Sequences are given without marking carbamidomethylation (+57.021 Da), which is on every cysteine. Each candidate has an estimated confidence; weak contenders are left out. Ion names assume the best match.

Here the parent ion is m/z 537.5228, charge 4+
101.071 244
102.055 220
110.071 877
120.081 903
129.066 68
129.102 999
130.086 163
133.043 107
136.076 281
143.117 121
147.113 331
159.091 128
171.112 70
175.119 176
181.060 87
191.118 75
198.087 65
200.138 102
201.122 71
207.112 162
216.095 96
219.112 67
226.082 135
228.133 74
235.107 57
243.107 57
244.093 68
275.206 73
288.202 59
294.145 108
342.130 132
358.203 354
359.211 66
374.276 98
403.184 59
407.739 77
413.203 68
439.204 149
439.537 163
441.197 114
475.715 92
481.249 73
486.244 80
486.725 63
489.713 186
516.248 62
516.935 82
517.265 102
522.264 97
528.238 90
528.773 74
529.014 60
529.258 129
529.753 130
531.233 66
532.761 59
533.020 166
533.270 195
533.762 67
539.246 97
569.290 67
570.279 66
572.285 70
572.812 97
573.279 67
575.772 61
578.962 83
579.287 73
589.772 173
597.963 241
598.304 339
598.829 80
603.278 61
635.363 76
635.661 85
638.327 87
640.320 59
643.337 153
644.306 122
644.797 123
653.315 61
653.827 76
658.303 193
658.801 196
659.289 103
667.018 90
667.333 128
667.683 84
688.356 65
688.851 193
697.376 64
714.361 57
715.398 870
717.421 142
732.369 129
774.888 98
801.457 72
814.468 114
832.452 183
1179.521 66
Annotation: {"a1": 101.07, "imm. E": 102.06, "imm. H": 110.07, "imm. F": 120.08, "y1-H2O": 129.10, "y1-NH3": 130.09, "int LG-CO": 143.12, "y1": 147.11, "imm. W": 159.09, "int LG": 171.11, "int NL-CO": 200.14, "b2-NH3": 226.08, "int NL": 228.13, "b2": 243.11, "y2": 275.21, "int PED": 342.13, "y6++": 358.20, "y3": 374.28, "b7-H2O++": 403.18, "y7++": 407.74, "int VPED": 441.20, "b9-H2O++": 516.25, "y13+++": 516.94, "y13+++ M+1": 517.27, "precursor-H2O++++": 533.02, "precursor-NH3++++": 533.27, "int PEDVK": 569.29, "y14+++": 578.96, "b10-H2O++": 589.77, "y15+++": 597.96, "y16+++": 635.66, "b11-H2O++": 658.30, "b11-NH3++": 658.80, "y6-H2O": 697.38, "y6": 715.40, "y13++": 774.89, "y7": 814.47, "b10-NH3": 1179.52}
Peptide call: QNLGWSHEPFHVPEDVKK, 0.99
Formula: C98H143N27O28 | Error: +1.2 ppm | Backbone bonds with an ion: 9 of 17 | Neutral mass: 2146.062 Da

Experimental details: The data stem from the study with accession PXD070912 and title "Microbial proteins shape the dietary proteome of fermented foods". Conditions of this sample: material: tempeh; extract: SDS lysate, S-Trap tryptic peptides. For digestion, trypsin was used. These are HCD spectra acquired on Orbitrap Exploris 480.